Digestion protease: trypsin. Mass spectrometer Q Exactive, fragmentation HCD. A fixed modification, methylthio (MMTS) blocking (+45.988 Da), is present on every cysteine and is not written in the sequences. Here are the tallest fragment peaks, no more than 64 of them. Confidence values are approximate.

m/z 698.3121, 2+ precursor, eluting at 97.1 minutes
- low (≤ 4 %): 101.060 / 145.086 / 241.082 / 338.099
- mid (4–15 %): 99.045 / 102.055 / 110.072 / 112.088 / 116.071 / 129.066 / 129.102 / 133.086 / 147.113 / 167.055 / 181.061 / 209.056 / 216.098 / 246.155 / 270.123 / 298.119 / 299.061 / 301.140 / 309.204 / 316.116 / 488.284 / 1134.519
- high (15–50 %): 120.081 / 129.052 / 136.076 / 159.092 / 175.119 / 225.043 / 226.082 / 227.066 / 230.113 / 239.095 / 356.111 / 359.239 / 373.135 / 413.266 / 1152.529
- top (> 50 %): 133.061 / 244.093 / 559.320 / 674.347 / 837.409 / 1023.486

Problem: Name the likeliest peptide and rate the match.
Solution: DQEWYDAEIAR
ID confidence: secure, 99%

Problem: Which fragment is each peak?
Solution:
m/z 244.093: b2
m/z 837.409: y7
m/z 559.320: y5
m/z 1023.486: y8
m/z 674.347: y6
m/z 373.135: b3
m/z 1152.529: y9
m/z 136.076: immonium Y
m/z 227.066: b2-NH3
m/z 175.119: y1
m/z 359.239: y3
m/z 356.111: b3-NH3
m/z 159.092: immonium W
m/z 226.082: b2-H2O
m/z 246.155: y2
m/z 102.055: immonium E
m/z 488.284: y4
m/z 216.098: a2
m/z 316.116: DAE internal
m/z 1134.519: y9-H2O
m/z 112.088: immonium R-NH3

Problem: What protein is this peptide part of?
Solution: Coiled-coil domain-containing protein 50 (CCDC50, Q8IVM0), residues 170 to 180.

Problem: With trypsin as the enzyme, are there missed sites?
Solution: There are none.

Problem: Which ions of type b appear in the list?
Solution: b2 and b3.

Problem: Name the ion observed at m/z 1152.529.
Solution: Ion: y9. m/z: 1152.529. Corresponds to the last 9 residues (EWYDAEIAR), charge 1+.